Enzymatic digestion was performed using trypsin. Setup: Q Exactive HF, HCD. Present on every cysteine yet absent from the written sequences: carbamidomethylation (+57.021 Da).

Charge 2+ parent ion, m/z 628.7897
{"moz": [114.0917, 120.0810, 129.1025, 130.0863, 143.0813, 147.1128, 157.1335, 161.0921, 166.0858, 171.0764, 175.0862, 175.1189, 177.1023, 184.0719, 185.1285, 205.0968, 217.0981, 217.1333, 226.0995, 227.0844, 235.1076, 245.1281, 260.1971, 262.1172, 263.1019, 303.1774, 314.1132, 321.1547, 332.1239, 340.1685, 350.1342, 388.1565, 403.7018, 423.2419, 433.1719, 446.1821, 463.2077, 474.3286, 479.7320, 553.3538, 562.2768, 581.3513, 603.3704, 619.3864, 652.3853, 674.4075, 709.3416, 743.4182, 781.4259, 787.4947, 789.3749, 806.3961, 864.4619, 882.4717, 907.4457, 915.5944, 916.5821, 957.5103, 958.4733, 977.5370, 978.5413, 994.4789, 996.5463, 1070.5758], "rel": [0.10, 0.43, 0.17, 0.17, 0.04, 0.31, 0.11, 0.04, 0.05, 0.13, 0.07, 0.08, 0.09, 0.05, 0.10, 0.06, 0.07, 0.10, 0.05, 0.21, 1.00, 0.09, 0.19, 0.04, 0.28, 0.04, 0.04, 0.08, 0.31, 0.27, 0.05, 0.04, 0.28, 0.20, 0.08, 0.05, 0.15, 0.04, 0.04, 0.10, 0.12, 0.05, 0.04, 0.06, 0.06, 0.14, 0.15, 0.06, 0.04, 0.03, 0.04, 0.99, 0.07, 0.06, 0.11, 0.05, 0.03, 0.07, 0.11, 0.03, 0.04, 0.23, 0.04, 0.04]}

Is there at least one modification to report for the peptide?
None to report.

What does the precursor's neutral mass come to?
The expression (m/z − 1.00728) × 2 evaluates to 1255.565 Da.

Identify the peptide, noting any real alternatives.
DFSTPFVCGAR - 0.99

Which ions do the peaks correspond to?
120.08 [Imm-F], 175.12 [y(1)], 217.13 [int. PF-CO], 235.11 [a(2)], 245.13 [int. PF], 263.10 [b(2)], 303.18 [y(3)], 332.12 [b(3)-H2O], 350.13 [b(3)], 403.70 [y(7)²⁺], 433.17 [b(4)-H2O], 446.18 [y(4)-NH3], 463.21 [y(4)], 562.28 [y(5)], 709.34 [y(6)], 789.37 [y(7)-NH3], 806.40 [y(7)], 907.45 [y(8)], 994.48 [y(9)]

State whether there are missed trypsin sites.
No, none.

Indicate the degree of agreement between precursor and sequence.
Calculation gives m/z 628.7901, hence an error of -0.6 ppm.